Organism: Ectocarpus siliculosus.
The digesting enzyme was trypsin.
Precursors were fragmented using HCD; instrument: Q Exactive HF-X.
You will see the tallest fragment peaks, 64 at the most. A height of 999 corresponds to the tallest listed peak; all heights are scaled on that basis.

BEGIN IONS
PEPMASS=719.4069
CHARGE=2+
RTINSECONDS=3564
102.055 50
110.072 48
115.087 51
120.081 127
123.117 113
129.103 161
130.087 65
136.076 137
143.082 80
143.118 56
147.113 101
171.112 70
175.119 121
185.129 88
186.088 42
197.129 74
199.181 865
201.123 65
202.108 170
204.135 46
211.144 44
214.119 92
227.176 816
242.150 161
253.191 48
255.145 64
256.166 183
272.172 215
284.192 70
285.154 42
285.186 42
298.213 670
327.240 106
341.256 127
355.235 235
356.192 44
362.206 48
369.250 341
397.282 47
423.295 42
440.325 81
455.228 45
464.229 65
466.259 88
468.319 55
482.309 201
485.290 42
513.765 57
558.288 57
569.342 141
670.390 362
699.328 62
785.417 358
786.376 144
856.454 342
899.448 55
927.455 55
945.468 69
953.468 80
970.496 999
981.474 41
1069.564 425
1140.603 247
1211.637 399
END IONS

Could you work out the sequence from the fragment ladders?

Precursor neutral mass is 1436.799 Da (m/z 719.4069, charge state 2+).

y series, read from the C-terminus, beginning at water plus a proton (19.018):
y1 175.119: +156.101 = R
y2 272.172: +97.053 = P
y4 482.309: +210.137 = maybe L/I + P; order not shown
y5 569.342: +87.033 = S
y6 670.390: +101.048 = T
y7 785.417: +115.027 = D
y8 856.454: +71.037 = A
y9 970.496: +114.042 = N
y10 1069.564: +99.068 = V
y11 1140.603: +71.039 = A
y12 1211.637: +71.034 = A
Between the last y ion and the whole peptide (MH+): 226.17 = tentatively L/I + L/I

b ions, from the N-terminus, starting at a proton (1.007):
b2 227.176: +226.169 = tentatively L/I + L/I
b3 298.213: +71.037 = A
b4 369.250: +71.037 = A
b5 468.319: +99.069 = V

The steps fix [gap 226.169]AAVNADTS[gap 210.137]PR, where a mass stands for residues that they leave open.

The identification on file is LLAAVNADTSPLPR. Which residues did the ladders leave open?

LL accounts for the 226.169 gap (calc. 226.168).
PL accounts for the 210.137 gap (calc. 210.137).
Whole peptide: calculated 1436.799 Da, measured 1436.799.

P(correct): 0.99
Marked peaks:
970.496	y9
199.181	a2
227.176	b2
298.213	b3
1069.564	y10
1211.637	y12
670.390	y6
785.417	y7
856.454	y8
369.250	b4
1140.603	y11
355.235	int(LAAV)
272.172	y2
482.309	y4
256.166	int(LAA)
242.150	int(AAV)
569.342	y5
341.256	a4
175.119	y1
214.119	int(VN)
185.129	int(LA)
440.325	a5
143.082	int(AA)
953.468	y9-NH3
171.112	int(AV)
255.145	y2-NH3
143.118	int(AV-CO)
468.319	b5
115.087	int(AA-CO)
211.144	int(PL)
356.192	int(AAVN)
186.088	int(NA)
285.154	int(AVN)
Another precursor seems to contribute: VSREEVGSTVAAALSSSYSAGK [z=3] - y1 147.113, y2 204.135, y4 362.206, y7 699.328, y9 899.448, b9 945.468